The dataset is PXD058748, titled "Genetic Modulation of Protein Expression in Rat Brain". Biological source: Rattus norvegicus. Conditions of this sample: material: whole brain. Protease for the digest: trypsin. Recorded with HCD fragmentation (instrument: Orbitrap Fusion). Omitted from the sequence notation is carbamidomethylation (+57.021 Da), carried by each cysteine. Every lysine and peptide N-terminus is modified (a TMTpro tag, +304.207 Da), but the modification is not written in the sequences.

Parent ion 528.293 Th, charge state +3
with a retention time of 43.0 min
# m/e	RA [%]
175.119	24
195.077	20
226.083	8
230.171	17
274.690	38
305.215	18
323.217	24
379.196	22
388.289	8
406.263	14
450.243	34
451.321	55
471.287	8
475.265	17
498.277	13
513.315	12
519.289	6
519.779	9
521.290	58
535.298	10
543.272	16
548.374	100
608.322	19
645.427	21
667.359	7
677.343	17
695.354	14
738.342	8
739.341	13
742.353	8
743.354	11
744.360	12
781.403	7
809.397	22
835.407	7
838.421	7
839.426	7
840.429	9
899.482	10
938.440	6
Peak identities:
  274.690 y2(2+)
  305.215 whole tag
  323.217 y3(2+)
  406.263 b1
  451.321 y1
  521.290 b2
  548.374 y2
  608.322 b3
  645.427 y3
  667.359 a4
  677.343 b4-H2O
  695.354 b4
  781.403 a5
  809.397 b5
  938.440 b6
Putative peptide: TDSSNEPPK
Confidence: 99%
PTMs: only the fixed ones | Formula: C55[13C]14H113N13[15N]4O24 | Calculated monoisotopic mass: 1581.8495 Da | Measured neutral mass: 1581.857 Da | Order taken from the database: none